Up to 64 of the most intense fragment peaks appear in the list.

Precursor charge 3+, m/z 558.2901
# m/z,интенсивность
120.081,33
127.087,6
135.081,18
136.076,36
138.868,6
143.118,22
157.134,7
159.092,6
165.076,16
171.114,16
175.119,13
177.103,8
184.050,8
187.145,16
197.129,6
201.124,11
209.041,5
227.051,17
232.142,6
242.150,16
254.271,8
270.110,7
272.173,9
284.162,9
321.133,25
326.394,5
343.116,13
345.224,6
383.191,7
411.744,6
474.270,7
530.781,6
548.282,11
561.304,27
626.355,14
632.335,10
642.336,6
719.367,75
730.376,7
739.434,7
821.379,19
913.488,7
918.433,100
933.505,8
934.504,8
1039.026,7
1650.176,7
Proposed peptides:
#1 GLAIDTALPSGEEFPR (0.99)
Modifications: none
Formula: C74H117N19O25
Calculated mass: 1671.8468 Da
Intensity explained: 34%
Backbone bonds with an ion: 7 of 15
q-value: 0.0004
Source protein: Glucans biosynthesis protein G (opgG, Q9HUA5)
Assignments: 175.119 y1, 272.173 y2, 548.282 y4, 821.379 y7, 918.433 y8, 171.114 b2, 242.150 b3, 143.118 a2, 120.081 immonium F

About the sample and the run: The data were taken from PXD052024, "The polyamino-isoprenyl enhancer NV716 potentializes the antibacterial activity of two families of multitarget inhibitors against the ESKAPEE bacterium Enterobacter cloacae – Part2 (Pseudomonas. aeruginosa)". The biological source of the sample is Pseudomonas aeruginosa BWHPSA046. Sample conditions: strain: PAO1; material: total cell lysate; extract: streptavidin enrichment of desthiobiotin-clicked proteins. Proteins were cut into peptides with trypsin. Measured on Q Exactive Plus. Note that fragments of known charge are reported as if singly charged.